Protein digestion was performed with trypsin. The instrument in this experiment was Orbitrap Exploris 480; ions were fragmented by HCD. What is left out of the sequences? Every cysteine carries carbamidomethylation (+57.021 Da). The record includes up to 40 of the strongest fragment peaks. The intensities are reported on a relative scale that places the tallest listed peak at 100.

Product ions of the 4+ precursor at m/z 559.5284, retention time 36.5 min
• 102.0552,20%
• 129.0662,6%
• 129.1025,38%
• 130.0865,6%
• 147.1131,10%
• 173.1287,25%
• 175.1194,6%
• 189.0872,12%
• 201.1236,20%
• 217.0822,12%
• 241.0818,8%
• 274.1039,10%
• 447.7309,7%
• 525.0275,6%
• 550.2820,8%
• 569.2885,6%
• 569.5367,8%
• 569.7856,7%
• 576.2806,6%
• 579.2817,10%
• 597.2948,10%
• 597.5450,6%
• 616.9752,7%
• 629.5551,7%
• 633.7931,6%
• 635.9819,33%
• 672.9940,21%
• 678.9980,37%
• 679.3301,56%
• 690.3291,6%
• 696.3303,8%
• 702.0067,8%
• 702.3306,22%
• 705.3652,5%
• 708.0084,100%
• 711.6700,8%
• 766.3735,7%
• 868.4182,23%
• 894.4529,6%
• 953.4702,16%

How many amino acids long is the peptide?
Length: 20 residues.

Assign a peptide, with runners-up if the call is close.
1) LSEGLGFKHDQESKESTTNK: near certain

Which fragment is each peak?
mz,ion
147.1131,y1+
550.2820,y5+
679.3301,y6+
894.4529,y8+
447.7309,y8++
576.2806,y10++
633.7931,y11++
702.3306,y12++
766.3735,y13++
868.4182,y15++
579.2817,y15+++
616.9752,y16+++
953.4702,y17++
635.9819,y17+++
678.9980,y18+++
708.0084,y19+++
201.1236,b2+
129.1025,y1-H2O+
130.0865,y1-NH3+
173.1287,a2+
189.0872,internal ST
217.0822,internal SE
274.1039,internal SEG
102.0552,imm E

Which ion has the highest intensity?
m/z 708.0084 = y19+++; the last 19 residues (SEGLGFKHDQESKESTTNK), charge 3+.

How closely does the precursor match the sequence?
Taking 559.5277 as the calculated m/z, the error equals +1.3 ppm.

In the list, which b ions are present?
b2.